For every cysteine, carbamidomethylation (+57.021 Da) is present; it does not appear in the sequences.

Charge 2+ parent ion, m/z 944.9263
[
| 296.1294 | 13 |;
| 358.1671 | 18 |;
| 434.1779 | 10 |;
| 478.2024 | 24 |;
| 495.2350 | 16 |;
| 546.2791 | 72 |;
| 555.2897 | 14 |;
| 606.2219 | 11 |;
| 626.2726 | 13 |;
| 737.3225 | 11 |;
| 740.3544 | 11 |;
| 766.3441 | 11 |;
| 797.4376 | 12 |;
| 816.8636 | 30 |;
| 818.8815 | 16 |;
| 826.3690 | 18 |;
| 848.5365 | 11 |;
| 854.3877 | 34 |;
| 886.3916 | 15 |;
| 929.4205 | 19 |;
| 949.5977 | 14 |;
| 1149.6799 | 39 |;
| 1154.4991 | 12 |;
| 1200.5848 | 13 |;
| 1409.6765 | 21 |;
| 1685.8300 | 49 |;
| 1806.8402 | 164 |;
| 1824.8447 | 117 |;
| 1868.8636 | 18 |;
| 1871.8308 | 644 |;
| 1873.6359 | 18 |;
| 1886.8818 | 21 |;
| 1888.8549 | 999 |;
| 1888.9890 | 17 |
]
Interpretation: QQTHMLDVM[Oxidation]QDHFSR
Assignment confidence: 0.90
Modifications: oxidation on M9 | Elemental formula: C78H121N25O26S2 | Error: +1.3 ppm | Explained intensity: 48% | Taxon: Homo sapiens
Peak annotations:
- 546.2791: y4
- 766.3441: y12²⁺
- 816.8636: y13²⁺
- 358.1671: b3
- 495.2350: b4
- 626.2726: b5
- 854.3877: b7
- 478.2024: b4-NH3
- 1888.8549: precursor

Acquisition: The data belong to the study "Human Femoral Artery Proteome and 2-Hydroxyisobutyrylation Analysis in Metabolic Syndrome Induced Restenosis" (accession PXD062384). Taxonomy: Homo sapiens. Proteins were cut into peptides with trypsin. The spectra were recorded on timsTOF Pro. Where isotope peaks gave a fragment's charge, it was converted to its singly charged m/z.